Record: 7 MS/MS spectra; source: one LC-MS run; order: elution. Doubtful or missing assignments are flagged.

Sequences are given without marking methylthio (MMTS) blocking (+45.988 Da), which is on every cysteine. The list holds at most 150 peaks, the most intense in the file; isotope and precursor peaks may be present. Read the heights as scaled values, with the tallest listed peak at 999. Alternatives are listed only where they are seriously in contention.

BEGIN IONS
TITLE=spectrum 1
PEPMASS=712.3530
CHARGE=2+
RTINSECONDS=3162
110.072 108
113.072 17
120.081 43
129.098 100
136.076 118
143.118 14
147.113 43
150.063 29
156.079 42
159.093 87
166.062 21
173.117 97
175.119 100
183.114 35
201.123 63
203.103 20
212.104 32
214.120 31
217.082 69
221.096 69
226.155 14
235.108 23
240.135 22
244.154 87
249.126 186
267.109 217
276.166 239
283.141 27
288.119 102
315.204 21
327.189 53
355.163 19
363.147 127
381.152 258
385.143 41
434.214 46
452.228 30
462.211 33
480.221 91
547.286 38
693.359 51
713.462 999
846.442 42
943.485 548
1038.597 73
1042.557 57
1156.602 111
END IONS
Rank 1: EHNVPGLEGVDTR with an M+1 precursor
Chance of being right: 99%
Modifications: none | Organism: Gallus gallus
Annotation: [(110.072, "H immonium"), (175.119, "y1"), (214.120, "int(NV)"), (217.082, "int(DT)"), (267.109, "b2"), (276.166, "y2"), (363.147, "b3-18"), (381.152, "b3"), (452.228, "a4"), (462.211, "b4-18"), (480.221, "b4"), (547.286, "y5"), (846.442, "y8"), (943.485, "y9"), (1042.557, "y10"), (1156.602, "y11")]

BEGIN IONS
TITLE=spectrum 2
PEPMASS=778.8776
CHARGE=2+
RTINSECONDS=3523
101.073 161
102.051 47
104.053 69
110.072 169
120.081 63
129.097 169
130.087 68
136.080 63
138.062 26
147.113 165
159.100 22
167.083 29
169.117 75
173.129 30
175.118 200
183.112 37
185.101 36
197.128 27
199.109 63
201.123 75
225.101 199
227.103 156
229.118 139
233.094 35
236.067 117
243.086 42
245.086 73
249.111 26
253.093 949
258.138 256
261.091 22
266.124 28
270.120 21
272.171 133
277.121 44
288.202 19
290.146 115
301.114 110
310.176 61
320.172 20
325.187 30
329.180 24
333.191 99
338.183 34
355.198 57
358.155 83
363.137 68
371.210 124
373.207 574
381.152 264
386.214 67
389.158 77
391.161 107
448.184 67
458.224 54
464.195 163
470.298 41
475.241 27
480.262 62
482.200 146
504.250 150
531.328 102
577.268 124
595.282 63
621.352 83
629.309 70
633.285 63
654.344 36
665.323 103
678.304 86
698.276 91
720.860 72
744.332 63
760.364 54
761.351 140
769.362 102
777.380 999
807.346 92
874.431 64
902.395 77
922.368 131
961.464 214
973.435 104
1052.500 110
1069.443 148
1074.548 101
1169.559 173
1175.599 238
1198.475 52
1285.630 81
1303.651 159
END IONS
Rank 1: DHQTISIQEMPEK with an M+1 precursor
Chance of being right: 99%
Modifications: none | Organism: Gallus gallus
Annotation: [(104.053, "M immonium"), (110.072, "H immonium"), (130.087, "y1-17"), (147.113, "y1"), (173.129, "int(IS-28)"), (183.112, "int(IS-18)"), (199.109, "int(PE-28)"), (201.123, "int(IS)"), (225.101, "a2"), (227.103, "int(PE)"), (233.094, "int(EM-28)"), (253.093, "b2"), (261.091, "int(EM)"), (266.124, "int(HQ)"), (329.180, "int(SIQ)"), (355.198, "y3-18"), (363.137, "b3-18"), (373.207, "y3"), (381.152, "b3"), (458.224, "int(SIQE)"), (482.200, "b4"), (504.250, "y4"), (577.268, "b5-18"), (595.282, "b5"), (633.285, "y5"), (720.860, "y12(2+)"), (744.332, "y6-17"), (761.351, "y6"), (769.362, "precursor-18(2+)"), (874.431, "y7"), (961.464, "y8"), (1052.500, "b9"), (1074.548, "y9"), (1175.599, "y10"), (1285.630, "y11-18"), (1303.651, "y11")]

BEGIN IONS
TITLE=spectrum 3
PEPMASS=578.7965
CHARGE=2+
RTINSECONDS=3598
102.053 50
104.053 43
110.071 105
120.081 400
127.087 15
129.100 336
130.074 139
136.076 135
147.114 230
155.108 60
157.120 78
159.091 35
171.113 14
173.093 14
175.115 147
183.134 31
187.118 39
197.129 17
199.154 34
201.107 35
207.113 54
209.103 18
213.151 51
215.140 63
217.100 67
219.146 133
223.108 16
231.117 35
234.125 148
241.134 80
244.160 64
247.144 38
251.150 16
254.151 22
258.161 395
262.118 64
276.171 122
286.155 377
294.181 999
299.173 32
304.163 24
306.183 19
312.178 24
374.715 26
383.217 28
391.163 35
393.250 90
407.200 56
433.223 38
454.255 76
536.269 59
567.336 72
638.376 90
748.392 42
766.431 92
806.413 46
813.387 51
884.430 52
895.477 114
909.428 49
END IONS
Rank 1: NFEQALAAHR
Chance of being right: 95%
Modifications: none | Organism: Gallus gallus | Cleavage: one end was not made by the enzyme
Annotation: [(110.071, "H immonium"), (120.081, "F immonium"), (234.125, "a2"), (262.118, "b2"), (312.178, "y2"), (383.217, "y3"), (391.163, "b3"), (454.255, "y4"), (567.336, "y5"), (638.376, "y6"), (766.431, "y7"), (895.477, "y8")]

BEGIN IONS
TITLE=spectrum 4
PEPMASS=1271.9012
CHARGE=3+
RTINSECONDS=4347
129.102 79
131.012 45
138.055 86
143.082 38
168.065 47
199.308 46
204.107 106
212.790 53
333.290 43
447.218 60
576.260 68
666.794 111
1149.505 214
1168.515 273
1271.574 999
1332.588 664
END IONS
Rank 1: AAAEGGGQGGAHGQPGGADSEALYEEIPKESGEEEGGEGK with an M+1 precursor
Chance of being right: 60%
Next best: something else (confidence 40%)
Annotation: [(129.102, "y1-18"), (143.082, "b2"), (447.218, "y5"), (576.260, "y6"), (666.794, "y13(2+)"), (1149.505, "b14"), (1332.588, "y13")]

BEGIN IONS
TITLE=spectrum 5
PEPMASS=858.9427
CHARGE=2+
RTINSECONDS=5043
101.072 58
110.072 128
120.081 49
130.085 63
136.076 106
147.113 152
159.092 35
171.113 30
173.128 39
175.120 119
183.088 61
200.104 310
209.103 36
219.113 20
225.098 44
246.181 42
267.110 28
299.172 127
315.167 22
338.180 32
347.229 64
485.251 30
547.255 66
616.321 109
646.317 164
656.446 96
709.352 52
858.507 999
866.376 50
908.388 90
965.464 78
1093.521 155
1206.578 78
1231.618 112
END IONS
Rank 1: AQVWHEDVQLYTVK with an M+1 precursor
Chance of being right: 99%
Modifications: none | Organism: Gallus gallus
Annotation: [(101.072, "Q immonium"), (110.072, "H immonium"), (130.085, "y1-17"), (136.076, "Y immonium"), (147.113, "y1"), (159.092, "W immonium"), (200.104, "b2"), (246.181, "y2"), (267.110, "int(HE)"), (299.172, "b3"), (347.229, "y3"), (485.251, "b4"), (547.255, "b9(2+)"), (616.321, "y10(2+)"), (709.352, "y11(2+)"), (866.376, "b7"), (965.464, "b8"), (1093.521, "b9"), (1206.578, "b10"), (1231.618, "y10")]

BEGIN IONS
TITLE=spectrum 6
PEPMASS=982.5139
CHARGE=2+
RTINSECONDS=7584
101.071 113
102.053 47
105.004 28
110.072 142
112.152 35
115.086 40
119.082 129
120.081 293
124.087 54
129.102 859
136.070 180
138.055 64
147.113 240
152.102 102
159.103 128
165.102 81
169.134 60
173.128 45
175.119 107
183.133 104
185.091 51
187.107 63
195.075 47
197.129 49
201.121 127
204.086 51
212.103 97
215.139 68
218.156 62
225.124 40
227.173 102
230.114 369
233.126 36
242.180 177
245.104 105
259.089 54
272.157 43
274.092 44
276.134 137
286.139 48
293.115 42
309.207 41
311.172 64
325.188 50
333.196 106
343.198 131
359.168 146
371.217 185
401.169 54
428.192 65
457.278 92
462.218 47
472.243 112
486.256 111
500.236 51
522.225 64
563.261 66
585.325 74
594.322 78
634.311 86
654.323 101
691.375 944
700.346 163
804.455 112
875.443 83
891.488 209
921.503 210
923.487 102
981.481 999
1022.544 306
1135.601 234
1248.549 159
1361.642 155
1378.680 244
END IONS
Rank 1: LKEDVDQLMSLPFNSVK with an M+1 precursor
Chance of being right: 99%
Modifications: none
Annotation: [(101.071, "Q immonium"), (120.081, "F immonium"), (129.102, "y1-18"), (147.113, "y1"), (359.168, "int(PFN)"), (486.256, "b4"), (585.325, "b5"), (594.322, "y5"), (691.375, "y6"), (700.346, "b6"), (804.455, "y7"), (891.488, "y8"), (923.487, "b8-18"), (1022.544, "y9"), (1135.601, "y10"), (1378.680, "y12")]

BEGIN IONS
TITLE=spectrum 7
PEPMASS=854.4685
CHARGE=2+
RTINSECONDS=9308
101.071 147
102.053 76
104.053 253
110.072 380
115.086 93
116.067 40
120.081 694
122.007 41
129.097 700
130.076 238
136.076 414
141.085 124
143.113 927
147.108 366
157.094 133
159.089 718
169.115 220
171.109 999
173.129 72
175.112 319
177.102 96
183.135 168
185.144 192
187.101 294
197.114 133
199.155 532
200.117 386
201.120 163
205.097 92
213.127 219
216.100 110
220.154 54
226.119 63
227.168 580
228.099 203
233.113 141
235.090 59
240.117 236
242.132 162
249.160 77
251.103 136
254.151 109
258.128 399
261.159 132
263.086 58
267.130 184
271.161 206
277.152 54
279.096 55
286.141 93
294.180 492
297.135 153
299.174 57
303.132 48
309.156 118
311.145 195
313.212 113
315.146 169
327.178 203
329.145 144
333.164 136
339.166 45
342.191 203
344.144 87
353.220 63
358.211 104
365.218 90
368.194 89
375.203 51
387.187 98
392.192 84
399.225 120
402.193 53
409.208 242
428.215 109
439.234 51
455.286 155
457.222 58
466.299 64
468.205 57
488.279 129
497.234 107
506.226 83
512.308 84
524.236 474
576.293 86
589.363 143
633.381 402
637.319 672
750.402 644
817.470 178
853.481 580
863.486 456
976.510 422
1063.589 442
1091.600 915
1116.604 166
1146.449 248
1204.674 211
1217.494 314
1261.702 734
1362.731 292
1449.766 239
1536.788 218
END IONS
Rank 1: VASSTGIDLLLLDDFK with an M+1 precursor
Chance of being right: 99%
Modifications: none | Organism: Gallus gallus
Annotation: [(120.081, "F immonium"), (171.109, "b2"), (277.152, "y2-17"), (286.141, "int(GID)"), (294.180, "y2"), (344.144, "int(LDD)"), (387.187, "int(TGID)"), (399.225, "int(GIDL)"), (409.208, "y3"), (428.215, "b5-18"), (455.286, "int(IDLL)"), (506.226, "y4-18"), (524.236, "y4"), (637.319, "y5"), (750.402, "y6"), (863.486, "y7"), (1091.600, "y9"), (1204.674, "y10"), (1261.702, "y11"), (1362.731, "y12"), (1449.766, "y13"), (1536.788, "y14")]

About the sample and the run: Sample origin: Gallus gallus. The study asks how chicken astrovirus infection, linked to white chick syndrome, changes the spleen proteome. Twenty-one-day-old specific-pathogen-free White Leghorn chickens were orally infected with the virus or given PBS, and spleens taken 4 days later were compared by label-free quantitative proteomics and integrated with earlier RNA-seq data. Proteins were cut into peptides with trypsin. The instrument was Q Exactive.